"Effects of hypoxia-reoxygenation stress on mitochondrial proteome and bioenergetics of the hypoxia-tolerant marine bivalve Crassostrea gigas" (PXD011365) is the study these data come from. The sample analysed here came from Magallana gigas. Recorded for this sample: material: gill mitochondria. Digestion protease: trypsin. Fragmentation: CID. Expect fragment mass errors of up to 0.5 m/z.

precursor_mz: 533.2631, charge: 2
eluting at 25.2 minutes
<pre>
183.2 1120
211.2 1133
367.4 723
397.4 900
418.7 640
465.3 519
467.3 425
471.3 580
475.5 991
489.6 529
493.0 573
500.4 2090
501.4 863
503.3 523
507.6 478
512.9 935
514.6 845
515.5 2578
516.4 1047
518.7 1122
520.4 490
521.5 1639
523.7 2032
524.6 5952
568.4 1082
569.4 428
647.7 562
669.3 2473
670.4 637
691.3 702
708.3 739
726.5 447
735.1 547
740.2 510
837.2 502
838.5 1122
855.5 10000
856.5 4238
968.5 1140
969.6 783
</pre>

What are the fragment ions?
467.3 -> y3, 568.4 -> y4, 669.3 -> y5, 855.5 -> y7, 968.5 -> y8, 211.2 -> b2, 397.4 -> b4, 183.2 -> a2, 524.6 -> p-H2O++, 569.4 -> y4 13C, 670.4 -> y5 13C, 856.5 -> y7 13C, 969.6 -> y8 13C

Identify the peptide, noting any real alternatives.
PLGETTYER, 99%

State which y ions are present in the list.
y3, y4, y5, y7 and y8.